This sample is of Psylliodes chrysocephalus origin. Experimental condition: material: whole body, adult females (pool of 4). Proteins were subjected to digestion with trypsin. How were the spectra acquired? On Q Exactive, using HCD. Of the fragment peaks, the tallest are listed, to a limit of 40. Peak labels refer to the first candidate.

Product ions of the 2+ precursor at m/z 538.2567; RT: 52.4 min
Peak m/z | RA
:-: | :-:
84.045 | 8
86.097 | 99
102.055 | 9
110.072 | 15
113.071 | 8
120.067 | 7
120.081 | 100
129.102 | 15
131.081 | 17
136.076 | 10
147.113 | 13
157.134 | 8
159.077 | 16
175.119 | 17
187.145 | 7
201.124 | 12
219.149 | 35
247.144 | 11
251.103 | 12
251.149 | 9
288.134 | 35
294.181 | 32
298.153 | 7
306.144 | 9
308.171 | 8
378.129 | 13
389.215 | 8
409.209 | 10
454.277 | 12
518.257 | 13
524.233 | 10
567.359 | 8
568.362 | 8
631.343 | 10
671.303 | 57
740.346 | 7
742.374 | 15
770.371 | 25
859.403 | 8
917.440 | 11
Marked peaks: 147.113 y1+ +K | 294.181 y2+ +F | 409.209 y3+ +D | 524.233 y4+ +D | 671.303 y5+ +F | 770.371 y6+ +V | 917.440 y7+ +F | 159.077 b2+ +GT | 306.144 b3+ +F | 129.102 y1-H2O+ | 288.134 b3-H2O+ | 131.081 a2+ | 219.149 internal FV-CO | 247.144 internal FV | 378.129 internal FDD | 120.081 imm(F)
Suggested sequence: GTFVFDDFK (confidence 99%)
Molecular formula: C52H70N10O15 | Theoretical neutral mass: 1074.5022 Da | Backbone bonds with an ion: 7 of 8 | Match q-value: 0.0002 | Species: Psylliodes chrysocephalus | Precursor neutral mass: 1074.499 Da | Stretches of unproven order: G1-T2